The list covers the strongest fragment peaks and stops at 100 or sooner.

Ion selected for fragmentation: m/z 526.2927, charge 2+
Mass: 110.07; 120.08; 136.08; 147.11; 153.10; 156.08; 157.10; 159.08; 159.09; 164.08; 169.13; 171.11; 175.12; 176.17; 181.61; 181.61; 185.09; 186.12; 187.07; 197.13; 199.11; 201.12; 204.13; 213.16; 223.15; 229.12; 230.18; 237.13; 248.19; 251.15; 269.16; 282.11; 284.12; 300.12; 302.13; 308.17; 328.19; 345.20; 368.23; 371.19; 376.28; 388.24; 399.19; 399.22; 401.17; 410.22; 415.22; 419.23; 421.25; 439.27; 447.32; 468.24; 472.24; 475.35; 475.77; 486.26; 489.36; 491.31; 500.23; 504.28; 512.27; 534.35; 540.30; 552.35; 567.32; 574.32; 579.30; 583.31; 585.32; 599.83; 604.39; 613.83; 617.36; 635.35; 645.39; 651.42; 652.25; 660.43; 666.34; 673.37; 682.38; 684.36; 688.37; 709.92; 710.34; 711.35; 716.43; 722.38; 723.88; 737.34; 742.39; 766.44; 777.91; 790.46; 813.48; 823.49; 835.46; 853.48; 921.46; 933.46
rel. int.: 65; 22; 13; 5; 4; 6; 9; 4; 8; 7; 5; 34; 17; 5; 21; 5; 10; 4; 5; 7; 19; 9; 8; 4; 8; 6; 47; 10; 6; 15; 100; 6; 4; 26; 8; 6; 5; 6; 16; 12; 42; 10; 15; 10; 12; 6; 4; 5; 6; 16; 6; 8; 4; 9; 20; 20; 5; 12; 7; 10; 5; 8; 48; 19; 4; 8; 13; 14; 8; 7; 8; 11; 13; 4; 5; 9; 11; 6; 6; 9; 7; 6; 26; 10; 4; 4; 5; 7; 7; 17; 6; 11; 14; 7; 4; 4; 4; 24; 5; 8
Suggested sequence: [TMT6plex]-DHTTVLH [90%]
PTMs: a TMT 6/10/11-plex tag on the N-terminus
Formula: C43[13C]4H75N12[15N]O14
Precursor error: +4.5 ppm
From protein: Chromosomal replication initiator protein DnaA (dnaA, Q8XBZ3)
Protein's organism: Escherichia coli
Measured neutral mass: 1050.571 Da
Specificity: one end was not made by the enzyme
Residues the ladder does not order: H2-T3
Ions assigned: 110.07: imm. H | 156.08: y1 | 251.15: y2-H2O | 269.16: y2 | 345.20: b1 | 368.23: y3 | 583.31: b3 | 666.34: b4-H2O | 684.36: b4

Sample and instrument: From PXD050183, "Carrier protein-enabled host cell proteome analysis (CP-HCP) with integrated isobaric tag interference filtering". The specimen is from Escherichia coli. Digestion protease: trypsin. Recorded with HCD fragmentation (instrument: Orbitrap Fusion).